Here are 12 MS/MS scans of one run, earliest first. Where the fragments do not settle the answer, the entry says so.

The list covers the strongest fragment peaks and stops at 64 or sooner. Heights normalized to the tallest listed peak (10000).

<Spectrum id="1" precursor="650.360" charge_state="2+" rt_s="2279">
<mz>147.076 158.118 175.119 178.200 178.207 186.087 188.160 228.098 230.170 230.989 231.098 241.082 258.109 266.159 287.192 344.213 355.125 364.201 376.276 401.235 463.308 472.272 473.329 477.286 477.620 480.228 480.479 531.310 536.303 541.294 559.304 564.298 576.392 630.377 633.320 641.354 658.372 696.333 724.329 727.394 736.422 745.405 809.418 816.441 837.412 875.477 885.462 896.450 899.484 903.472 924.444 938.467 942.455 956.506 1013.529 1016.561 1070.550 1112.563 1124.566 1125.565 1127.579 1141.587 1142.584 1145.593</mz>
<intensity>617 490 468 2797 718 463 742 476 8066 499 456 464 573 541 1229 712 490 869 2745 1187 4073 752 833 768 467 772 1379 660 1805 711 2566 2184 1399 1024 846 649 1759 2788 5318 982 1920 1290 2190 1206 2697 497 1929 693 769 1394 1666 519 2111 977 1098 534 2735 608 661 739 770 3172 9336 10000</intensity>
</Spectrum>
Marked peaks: tag ion at 230.170 | b(1) at 287.192 | b(2) at 344.213 | y(1) at 376.276 | b(3) at 401.235 | y(2) at 463.308 | a(4) at 536.303 | b(4) at 564.298 | y(3) at 576.392 | parent-H2O^2 at 641.354 | a(5) at 696.333 | b(5) at 724.329 | y(4) at 736.422 | a(6) at 809.418 | b(6) at 837.412 | a(7) at 896.450 | y(5) at 899.484 | b(7) at 924.444 | y(6) at 956.506 | y(7) at 1013.529
Rank 1: (+229.16)-GGGYC(+57.02)ISK(+229.16)
How sure: high
Competing matches: none
Chemical formula: C51[13C]8H96N12[15N]2O16S
Bonds covered: 7 of 7
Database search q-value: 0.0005
Residues whose order the peaks leave open: none

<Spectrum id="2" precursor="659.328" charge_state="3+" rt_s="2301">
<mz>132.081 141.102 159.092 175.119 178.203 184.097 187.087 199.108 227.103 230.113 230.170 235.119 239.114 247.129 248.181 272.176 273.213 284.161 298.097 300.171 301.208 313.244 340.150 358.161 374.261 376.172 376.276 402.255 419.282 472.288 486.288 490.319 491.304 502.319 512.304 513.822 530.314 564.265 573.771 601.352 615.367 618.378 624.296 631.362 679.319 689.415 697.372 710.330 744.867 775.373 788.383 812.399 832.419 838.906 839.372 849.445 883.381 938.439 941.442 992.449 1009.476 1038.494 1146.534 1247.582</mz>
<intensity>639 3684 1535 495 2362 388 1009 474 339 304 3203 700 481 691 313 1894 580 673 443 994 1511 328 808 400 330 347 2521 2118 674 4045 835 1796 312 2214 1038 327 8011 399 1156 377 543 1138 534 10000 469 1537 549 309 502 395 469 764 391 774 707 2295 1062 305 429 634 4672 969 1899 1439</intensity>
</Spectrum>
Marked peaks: imm(W) at 159.092 | tag ion at 230.170 | a(2) at 272.176 | b(2) at 300.171 | y(1) at 376.276 | y(2) at 490.319 | b(9)^2 at 564.265 | y(7)^2 at 573.771 | y(3)-NH3 at 601.352 | y(3) at 618.378 | y(8)^2 at 624.296 | y(9)-H2O^2 at 679.319 | y(4) at 689.415 | y(10)^2 at 744.867 | y(11)^2 at 788.383 | y(5)-NH3 at 832.419 | y(12)^2 at 838.906 | y(5) at 849.445 | y(6)-NH3 at 992.449 | y(6) at 1009.476 | y(7) at 1146.534 | y(8) at 1247.582
Rank 1: LWTSLQTHC(+57.02)C(+57.02)AQNK(+229.16)
How sure: high
Competing matches: none
Chemical formula: C81[13C]4H135N24[15N]O25S2
Bonds covered: 11 of 13
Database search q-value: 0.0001
Residues whose order the peaks leave open: L1-W2, L5-Q6

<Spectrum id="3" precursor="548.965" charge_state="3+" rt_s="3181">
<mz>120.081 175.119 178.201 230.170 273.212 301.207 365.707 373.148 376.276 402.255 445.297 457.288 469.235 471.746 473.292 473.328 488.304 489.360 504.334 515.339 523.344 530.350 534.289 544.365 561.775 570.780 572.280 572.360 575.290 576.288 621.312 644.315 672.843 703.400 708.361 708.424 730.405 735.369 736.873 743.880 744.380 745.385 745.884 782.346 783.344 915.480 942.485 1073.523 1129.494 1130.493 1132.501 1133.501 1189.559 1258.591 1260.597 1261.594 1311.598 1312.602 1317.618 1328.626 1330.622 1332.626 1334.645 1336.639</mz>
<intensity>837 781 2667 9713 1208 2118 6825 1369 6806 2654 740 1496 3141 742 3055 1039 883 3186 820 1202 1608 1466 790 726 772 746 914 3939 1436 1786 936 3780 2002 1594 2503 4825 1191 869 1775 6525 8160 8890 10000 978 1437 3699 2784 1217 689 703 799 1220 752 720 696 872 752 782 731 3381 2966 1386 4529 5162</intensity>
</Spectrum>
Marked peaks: nothing assigned
Rank 1: unidentified

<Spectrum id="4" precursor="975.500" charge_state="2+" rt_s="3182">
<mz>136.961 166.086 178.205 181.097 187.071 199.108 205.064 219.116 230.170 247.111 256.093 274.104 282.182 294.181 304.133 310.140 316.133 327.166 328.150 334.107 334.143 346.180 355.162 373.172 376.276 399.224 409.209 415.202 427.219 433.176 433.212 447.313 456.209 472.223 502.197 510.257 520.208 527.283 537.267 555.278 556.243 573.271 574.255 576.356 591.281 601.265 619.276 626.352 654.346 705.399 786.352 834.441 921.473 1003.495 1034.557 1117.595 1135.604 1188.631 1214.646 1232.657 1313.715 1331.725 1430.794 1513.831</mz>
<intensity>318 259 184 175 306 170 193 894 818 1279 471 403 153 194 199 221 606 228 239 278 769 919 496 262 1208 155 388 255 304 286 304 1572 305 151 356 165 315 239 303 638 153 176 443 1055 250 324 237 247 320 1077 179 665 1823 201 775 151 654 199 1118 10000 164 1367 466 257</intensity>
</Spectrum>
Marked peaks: int. PT-H2O at 181.097 | b(2) at 187.071 | int. PT at 199.108 | int. VM(+15.99)-CO at 219.116 | tag ion at 230.170 | int. VM(+15.99) at 247.111 | b(3)-H2O at 256.093 | b(3) at 274.104 | int. SVM(+15.99)-H2O at 316.133 | int. SVM(+15.99) at 334.143 | int. VM(+15.99)V at 346.180 | b(4)-H2O at 355.162 | b(4) at 373.172 | y(1) at 376.276 | int. PTLS at 399.224 | int. SVM(+15.99)V at 433.212 | y(2) at 447.313 | b(5)-CH4SO at 456.209 | b(5)-H2O at 502.197 | b(5) at 520.208 | b(6)-CH4SO at 555.278 | y(3) at 576.356 | a(6) at 591.281 | b(6)-H2O at 601.265 | b(6) at 619.276 | b(7)-CH4SO at 654.346 | y(4) at 705.399 | y(5) at 834.441 | y(6) at 921.473 | y(7) at 1034.557 | y(8)-H2O at 1117.595 | y(8) at 1135.604 | y(9)-H2O at 1214.646 | y(9) at 1232.657 | y(10)-H2O at 1313.715 | y(10) at 1331.725 | y(11) at 1430.794 | y(12)-CH4SO at 1513.831
Rank 1: GESVM(+15.99)VVPTLSEEEAK(+229.16)
How sure: high
Competing matches: none
Chemical formula: C80[13C]4H141N18[15N]O31S
Bonds covered: 14 of 15
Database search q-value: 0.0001
Residues whose order the peaks leave open: G1-E2

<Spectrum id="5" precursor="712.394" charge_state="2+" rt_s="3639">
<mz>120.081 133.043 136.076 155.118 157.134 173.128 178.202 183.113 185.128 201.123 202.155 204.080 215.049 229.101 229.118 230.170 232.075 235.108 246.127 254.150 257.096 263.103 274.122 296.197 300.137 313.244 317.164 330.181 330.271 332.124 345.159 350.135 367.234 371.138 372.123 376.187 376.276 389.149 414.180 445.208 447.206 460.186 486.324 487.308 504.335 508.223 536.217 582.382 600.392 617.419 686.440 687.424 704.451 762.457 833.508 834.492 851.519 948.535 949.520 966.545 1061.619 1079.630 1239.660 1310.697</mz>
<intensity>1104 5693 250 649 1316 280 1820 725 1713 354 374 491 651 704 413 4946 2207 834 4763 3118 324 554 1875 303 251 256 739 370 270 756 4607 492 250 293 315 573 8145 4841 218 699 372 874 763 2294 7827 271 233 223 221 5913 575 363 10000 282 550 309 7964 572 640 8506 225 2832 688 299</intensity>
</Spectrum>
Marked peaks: imm(F) at 120.081 | imm(C(cam)) at 133.043 | a(2) at 157.134 | int. SL-CO at 173.128 | int. SL-H2O at 183.113 | b(2) at 185.128 | int. SL at 201.123 | int. AC(+57.02)-CO at 204.080 | int. LD at 229.118 | tag ion at 230.170 | int. AC(+57.02) at 232.075 | int. FS at 235.108 | int. C(+57.02)L-CO at 246.127 | int. DF at 263.103 | int. C(+57.02)L at 274.122 | a(3) at 317.164 | int. DFS-H2O at 332.124 | b(3) at 345.159 | int. DFS at 350.135 | int. LDF at 376.187 | y(1) at 376.276 | int. C(+57.02)LD at 389.149 | int. AC(+57.02)LD at 460.186 | y(2)-H2O at 486.324 | y(2)-NH3 at 487.308 | y(2) at 504.335 | int. C(+57.02)LDF at 536.217 | y(3)-NH3 at 600.392 | y(3) at 617.419 | y(4)-H2O at 686.440 | y(4)-NH3 at 687.424 | y(4) at 704.451 | y(5)-H2O at 833.508 | y(5)-NH3 at 834.492 | y(5) at 851.519 | y(6)-H2O at 948.535 | y(6)-NH3 at 949.520 | y(6) at 966.545 | y(7)-H2O at 1061.619 | y(7) at 1079.630 | y(8) at 1239.660 | y(9) at 1310.697
Rank 1: IAC(+57.02)LDFSLQK(+229.16)
How sure: high
Competing matches: none
Chemical formula: C61[13C]4H107N14[15N]O18S
Bonds covered: 9 of 9
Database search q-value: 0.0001
Residues whose order the peaks leave open: none

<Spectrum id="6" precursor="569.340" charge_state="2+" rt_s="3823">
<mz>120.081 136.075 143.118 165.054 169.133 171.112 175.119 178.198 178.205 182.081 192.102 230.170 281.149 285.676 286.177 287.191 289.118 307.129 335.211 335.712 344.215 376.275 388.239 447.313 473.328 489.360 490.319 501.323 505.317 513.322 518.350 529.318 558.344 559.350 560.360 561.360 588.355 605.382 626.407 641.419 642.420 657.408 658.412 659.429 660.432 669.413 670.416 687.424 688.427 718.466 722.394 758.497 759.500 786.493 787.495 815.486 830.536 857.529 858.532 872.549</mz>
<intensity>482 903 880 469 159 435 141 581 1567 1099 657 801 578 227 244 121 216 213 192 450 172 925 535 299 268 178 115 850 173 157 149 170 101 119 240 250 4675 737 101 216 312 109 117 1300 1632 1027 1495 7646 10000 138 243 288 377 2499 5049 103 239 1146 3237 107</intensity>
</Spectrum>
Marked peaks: imm(Y) at 136.075 | y(1) at 182.081 | tag ion at 230.170 | y(2) at 281.149 | int. SVV at 286.177 | b(1) at 287.191 | b(2) at 388.239 | a(3) at 473.328 | b(3) at 501.323 | a(4) at 560.360 | b(4) at 588.355 | a(5) at 659.429 | b(5)-H2O at 669.413 | b(5) at 687.424 | a(6) at 758.497 | b(6) at 786.493 | b(7) at 857.529
Rank 1: (+229.16)-GTLSVVAVY
How sure: high
Competing matches: none
Chemical formula: C50[13C]4H89N10[15N]O15
Bonds covered: 8 of 8
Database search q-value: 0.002
Residues whose order the peaks leave open: none

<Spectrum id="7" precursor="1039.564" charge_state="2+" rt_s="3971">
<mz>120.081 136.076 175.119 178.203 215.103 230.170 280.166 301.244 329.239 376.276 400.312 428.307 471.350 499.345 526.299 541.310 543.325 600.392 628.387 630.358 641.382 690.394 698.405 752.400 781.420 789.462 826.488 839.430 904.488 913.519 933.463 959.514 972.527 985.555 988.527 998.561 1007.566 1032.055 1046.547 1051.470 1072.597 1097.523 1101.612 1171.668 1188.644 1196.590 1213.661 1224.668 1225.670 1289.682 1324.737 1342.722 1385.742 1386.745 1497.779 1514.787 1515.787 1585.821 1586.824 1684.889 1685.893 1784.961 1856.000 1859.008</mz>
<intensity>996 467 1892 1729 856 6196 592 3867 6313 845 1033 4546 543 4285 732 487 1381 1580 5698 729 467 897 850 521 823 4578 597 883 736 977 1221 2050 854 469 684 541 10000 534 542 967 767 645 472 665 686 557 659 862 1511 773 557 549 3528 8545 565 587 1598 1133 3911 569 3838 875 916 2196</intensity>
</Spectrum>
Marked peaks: imm(F) at 120.081 | y(1) at 175.119 | tag ion at 230.170 | a(1) at 301.244 | b(1) at 329.239 | a(2) at 400.312 | b(2) at 428.307 | a(3) at 471.350 | b(3) at 499.345 | y(5)-NH3 at 526.299 | y(5) at 543.325 | a(4) at 600.392 | b(4) at 628.387 | y(6) at 690.394 | y(7) at 789.462 | b(6) at 826.488 | y(8) at 904.488 | b(7) at 913.519 | b(10)-CH4SO at 1224.668 | b(10)-CH4SO isotope at 1225.670 | y(13)-CH4SO at 1385.742 | y(13)-CH4SO isotope at 1386.745 | y(14)-CH4SO at 1514.787 | y(14)-CH4SO isotope at 1515.787 | y(15)-CH4SO at 1585.821 | y(15)-CH4SO isotope at 1586.824 | y(16)-CH4SO at 1684.889 | y(16)-CH4SO isotope at 1685.893
Rank 1: (+229.16)-VVAEPTSLM(+15.99)DVFPTVAR selected as M+1
How sure: high
Competing matches: none
Chemical formula: C90[13C]4H154N21[15N]O28S
Bonds covered: 11 of 16
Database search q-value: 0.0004
Residues whose order the peaks leave open: P5-T6, L8-M9, P13-A16

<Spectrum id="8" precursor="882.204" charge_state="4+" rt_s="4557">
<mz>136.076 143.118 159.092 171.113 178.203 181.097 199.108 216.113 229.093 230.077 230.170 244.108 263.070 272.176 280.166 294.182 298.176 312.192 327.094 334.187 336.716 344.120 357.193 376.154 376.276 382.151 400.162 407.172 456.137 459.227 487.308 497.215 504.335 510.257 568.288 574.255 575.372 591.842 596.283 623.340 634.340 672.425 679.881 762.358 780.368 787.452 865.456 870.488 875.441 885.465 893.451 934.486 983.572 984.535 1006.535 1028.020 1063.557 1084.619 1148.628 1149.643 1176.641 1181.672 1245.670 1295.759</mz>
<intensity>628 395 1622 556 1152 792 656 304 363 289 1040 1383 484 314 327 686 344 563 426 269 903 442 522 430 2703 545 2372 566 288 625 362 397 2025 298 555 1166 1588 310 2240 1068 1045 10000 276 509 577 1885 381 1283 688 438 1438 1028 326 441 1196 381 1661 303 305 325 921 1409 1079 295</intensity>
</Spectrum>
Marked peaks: imm(Y) at 136.076 | int. IG-CO at 143.118 | imm(W) at 159.092 | int. IG at 171.113 | int. PT-H2O at 181.097 | int. PT at 199.108 | int. GW-CO at 216.113 | int. NN at 229.093 | int. ND at 230.077 | tag ion at 230.170 | int. GW at 244.108 | int. M(+15.99)D at 263.070 | int. PSI-H2O at 280.166 | int. PVP at 294.182 | int. PSI at 298.176 | int. LPT at 312.192 | int. HPV at 334.187 | y(4)^2 at 336.716 | int. NND at 344.120 | int. GWI at 357.193 | int. IM(+15.99)D at 376.154 | y(1) at 376.276 | b(3)-H2O at 382.151 | b(3) at 400.162 | int. YGW at 407.172 | int. PTIM(+15.99) at 459.227 | y(2)-NH3 at 487.308 | b(4) at 497.215 | y(2) at 504.335 | a(5) at 568.288 | int. PTIM(+15.99)D at 574.255 | y(3) at 575.372 | b(5) at 596.283 | y(9)^2 at 623.340 | y(4) at 672.425 | y(10)^2 at 679.881 | b(7)-H2O at 762.358 | b(7) at 780.368 | y(5) at 787.452 | a(8) at 865.456 | y(6)-CH4SO at 870.488 | b(8)-H2O at 875.441 | b(8) at 893.451 | y(6) at 934.486 | y(7)-CH4SO at 983.572 | b(9) at 1006.535 | b(10) at 1063.557 | y(8)-CH4SO at 1084.619 | y(8) at 1148.628 | b(11) at 1176.641 | y(9)-CH4SO at 1181.672 | y(9) at 1245.670
Rank 1: DFHPVPSIIGINNDEYGWILPTIM(+15.99)DPAQK(+229.16)
How sure: high
Competing matches: none
Chemical formula: C159[13C]4H246N37[15N]O47S
Bonds covered: 17 of 28
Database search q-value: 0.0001
Residues whose order the peaks leave open: D1-H3, P6-S7, N12-I19, T22-I23

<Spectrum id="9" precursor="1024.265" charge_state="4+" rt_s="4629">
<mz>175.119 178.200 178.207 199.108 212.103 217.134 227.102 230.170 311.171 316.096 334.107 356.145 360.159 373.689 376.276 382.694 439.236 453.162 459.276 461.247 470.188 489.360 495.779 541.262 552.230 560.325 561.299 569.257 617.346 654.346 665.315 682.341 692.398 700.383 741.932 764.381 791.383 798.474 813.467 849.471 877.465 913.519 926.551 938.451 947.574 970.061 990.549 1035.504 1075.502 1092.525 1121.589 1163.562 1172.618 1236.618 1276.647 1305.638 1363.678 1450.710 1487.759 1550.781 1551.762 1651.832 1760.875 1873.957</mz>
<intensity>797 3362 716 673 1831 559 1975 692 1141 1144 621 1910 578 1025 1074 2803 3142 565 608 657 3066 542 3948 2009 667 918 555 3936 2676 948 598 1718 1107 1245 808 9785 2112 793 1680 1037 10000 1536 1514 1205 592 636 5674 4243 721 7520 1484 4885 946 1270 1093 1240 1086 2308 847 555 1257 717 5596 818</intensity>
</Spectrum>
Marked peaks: y(1) at 175.119 | int. PE-CO at 199.108 | int. PN at 212.103 | int. PE at 227.102 | tag ion at 230.170 | int. PNV at 311.171 | int. MDS-H2O at 316.096 | int. MDS at 334.107 | int. PEE at 356.145 | int. IMD at 360.159 | b(3) at 459.276 | y(4) at 461.247 | int. PEEN at 470.188 | b(4) at 560.325 | int. PEENV at 569.257 | b(5) at 617.346 | y(13)^2 at 682.341 | b(6)-CH4SO at 700.383 | b(6) at 764.381 | y(7) at 791.383 | b(7)-CH4SO at 813.467 | a(7) at 849.471 | b(7) at 877.465 | b(8)-CH4SO at 926.551 | y(8) at 938.451 | b(8) at 990.549 | y(9) at 1035.504 | y(10)-NH3 at 1075.502 | y(10) at 1092.525 | b(9) at 1121.589 | y(11) at 1163.562 | b(10)-CH4SO at 1172.618 | b(10) at 1236.618 | y(12) at 1276.647 | b(11)-H2O at 1305.638 | y(13) at 1363.678 | y(14) at 1450.710 | b(13)-CH4SO at 1487.759 | b(13) at 1551.762 | y(17) at 1760.875 | y(18) at 1873.957
Rank 1: (+229.16)-ASATGM(+15.99)IIMDSVEVPEENVLPNVSSLAGPFGC(+57.02)LNTAR selected as M+2
How sure: high
Competing matches: none
Chemical formula: C172[13C]4H288N45[15N]O59S3
Bonds covered: 21 of 36
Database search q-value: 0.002
Residues whose order the peaks leave open: A1-A3, S11-E13, V14-V19, P21-V23, G31-L33, N34-A36

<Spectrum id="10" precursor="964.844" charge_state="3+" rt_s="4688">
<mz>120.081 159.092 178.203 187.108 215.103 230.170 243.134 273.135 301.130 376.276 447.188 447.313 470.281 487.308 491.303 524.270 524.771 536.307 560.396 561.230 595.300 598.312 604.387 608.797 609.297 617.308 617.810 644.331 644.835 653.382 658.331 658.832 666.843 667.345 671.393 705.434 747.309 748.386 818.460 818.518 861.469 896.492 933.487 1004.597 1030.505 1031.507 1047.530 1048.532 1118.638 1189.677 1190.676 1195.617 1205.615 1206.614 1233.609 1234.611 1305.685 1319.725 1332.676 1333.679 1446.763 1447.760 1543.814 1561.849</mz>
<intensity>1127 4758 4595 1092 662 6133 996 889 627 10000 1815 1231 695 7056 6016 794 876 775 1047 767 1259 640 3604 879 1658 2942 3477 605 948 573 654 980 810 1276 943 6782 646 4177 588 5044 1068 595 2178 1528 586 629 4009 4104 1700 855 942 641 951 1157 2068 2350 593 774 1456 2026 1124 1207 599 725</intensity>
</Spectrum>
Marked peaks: imm(F) at 120.081 | imm(W) at 159.092 | tag ion at 230.170 | int. IE at 243.134 | int. NW-CO at 273.135 | int. NW at 301.130 | y(1) at 376.276 | int. PSFD at 447.188 | b(2)-NH3 at 470.281 | b(2) at 487.308 | y(2) at 491.303 | b(7)^2 at 524.270 | b(7)^2 isotope at 524.771 | int. PSFDN at 561.230 | y(3) at 604.387 | b(8)-NH3^2 at 608.797 | b(8)^2 at 617.308 | b(8)^2 isotope at 617.810 | b(4)-H2O at 653.382 | b(9)-NH3^2 at 658.331 | b(9)-NH3^2 isotope at 658.832 | b(9)^2 at 666.843 | b(9)^2 isotope at 667.345 | b(4) at 671.393 | y(4) at 705.434 | int. PSFDNW at 747.309 | b(5) at 818.460 | y(5) at 818.518 | b(6) at 933.487 | y(6) at 1004.597 | b(7)-NH3 at 1030.505 | b(7)-NH3 isotope at 1031.507 | b(7) at 1047.530 | b(7) isotope at 1048.532 | y(7) at 1118.638 | y(8) at 1189.677 | y(8) isotope at 1190.676 | a(8) at 1205.615 | a(8) isotope at 1206.614 | b(8) at 1233.609 | b(8) isotope at 1234.611 | b(9) at 1332.676 | b(9) isotope at 1333.679 | parent^2 at 1446.763 | y(10) at 1447.760 | y(11)-NH3 at 1543.814
Rank 1: K(+229.16)EPSFDNWVIEEANWLTLDK(+229.16)
How sure: fairly high
Competing matches: (+229.16)-KEPSFDNWVIEEANWLTLDK(+229.16) (very low)
Chemical formula: C128[13C]8H204N28[15N]2O39
Bonds covered: 16 of 19
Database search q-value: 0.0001
Residues whose order the peaks leave open: K1-E2, P3-S4

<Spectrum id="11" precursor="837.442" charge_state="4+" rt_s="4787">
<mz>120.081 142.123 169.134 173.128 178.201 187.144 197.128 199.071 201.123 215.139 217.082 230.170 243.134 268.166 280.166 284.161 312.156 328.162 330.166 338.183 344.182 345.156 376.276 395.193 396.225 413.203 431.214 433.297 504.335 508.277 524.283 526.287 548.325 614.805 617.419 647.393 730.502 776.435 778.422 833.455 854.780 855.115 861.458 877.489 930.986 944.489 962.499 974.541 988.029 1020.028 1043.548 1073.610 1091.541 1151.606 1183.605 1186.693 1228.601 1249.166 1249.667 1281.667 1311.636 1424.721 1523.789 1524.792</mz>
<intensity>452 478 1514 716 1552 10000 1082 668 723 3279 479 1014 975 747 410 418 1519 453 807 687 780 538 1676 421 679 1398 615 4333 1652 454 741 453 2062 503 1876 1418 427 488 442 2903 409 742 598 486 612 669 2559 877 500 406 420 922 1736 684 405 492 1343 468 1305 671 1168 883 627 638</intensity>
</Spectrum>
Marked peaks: int. SI-CO at 173.128 | a(2) at 187.144 | b(2)-H2O at 197.128 | int. ES-H2O at 199.071 | int. SI at 201.123 | b(2) at 215.139 | int. ES at 217.082 | tag ion at 230.170 | int. IE at 243.134 | int. PVA at 268.166 | int. IES-H2O at 312.156 | int. AQQ at 328.162 | int. IES at 330.166 | int. ISH at 338.183 | b(3) at 344.182 | y(1) at 376.276 | int. PVAQ at 396.225 | b(4)-H2O at 413.203 | b(4) at 431.214 | y(2) at 433.297 | int. PVAQQ at 524.283 | b(5)-H2O at 526.287 | y(3) at 548.325 | y(9)^2 at 614.805 | y(4) at 647.393 | y(5) at 776.435 | y(6) at 833.455 | y(7)-H2O at 944.489 | y(7) at 962.499 | y(8) at 1091.541 | y(9) at 1228.601 | y(10)-CH4SO at 1311.636 | y(11)-CH4SO at 1424.721 | y(12)-CH4SO at 1523.789 | y(12)-CH4SO isotope at 1524.792
Rank 1: TIESILEPVAQQISHLVIM(+15.99)HEEGEVDGK(+229.16)
How sure: medium
Competing matches: none

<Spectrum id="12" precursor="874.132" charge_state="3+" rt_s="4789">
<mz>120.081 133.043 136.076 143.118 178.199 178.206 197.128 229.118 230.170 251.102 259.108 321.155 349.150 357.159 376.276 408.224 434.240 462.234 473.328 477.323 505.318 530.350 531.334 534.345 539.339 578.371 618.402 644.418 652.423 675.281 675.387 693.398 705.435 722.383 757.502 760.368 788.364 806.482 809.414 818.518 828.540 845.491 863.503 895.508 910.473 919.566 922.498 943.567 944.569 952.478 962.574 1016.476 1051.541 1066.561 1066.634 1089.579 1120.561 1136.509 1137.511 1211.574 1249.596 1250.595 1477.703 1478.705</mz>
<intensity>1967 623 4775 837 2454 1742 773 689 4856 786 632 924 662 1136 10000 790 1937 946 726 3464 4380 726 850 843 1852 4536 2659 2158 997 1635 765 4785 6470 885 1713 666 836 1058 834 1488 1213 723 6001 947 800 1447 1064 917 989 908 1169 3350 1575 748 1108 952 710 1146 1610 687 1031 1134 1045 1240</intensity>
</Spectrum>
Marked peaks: imm(F) at 120.081 | imm(C(cam)) at 133.043 | tag ion at 230.170 | y(1) at 376.276 | b(4) at 408.224 | y(2) at 505.318 | y(3) at 618.402 | y(4) at 705.435 | b(7) at 722.383 | b(8) at 809.414 | y(5) at 818.518 | y(6) at 919.566 | b(9) at 922.498 | b(10) at 1051.541 | y(7) at 1066.634 | b(11) at 1211.574
Rank 1: NPPVNSLSLEC(+57.02)LTEFTISLEK(+229.16)
How sure: high
Competing matches: none
Chemical formula: C113[13C]4H191N26[15N]O38S
Bonds covered: 13 of 20
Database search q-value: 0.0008
Residues whose order the peaks leave open: N1-V4, N5-L7, L12-E14

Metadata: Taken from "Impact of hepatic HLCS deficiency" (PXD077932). This sample is of Mus musculus origin. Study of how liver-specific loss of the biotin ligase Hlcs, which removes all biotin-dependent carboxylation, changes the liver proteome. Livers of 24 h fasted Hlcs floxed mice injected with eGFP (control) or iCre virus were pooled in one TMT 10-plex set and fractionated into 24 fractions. Sample conditions: run type: fraction series; material: liver; genotype: Hlcs floxed; time: 24 h fasted; tmt mix: eGFP-injected control and iCre-injected Hlcs liver knockout; fraction: 5. The digestion used trypsin. The measurements used Orbitrap Fusion Lumos as the mass spectrometer and HCD for fragmentation.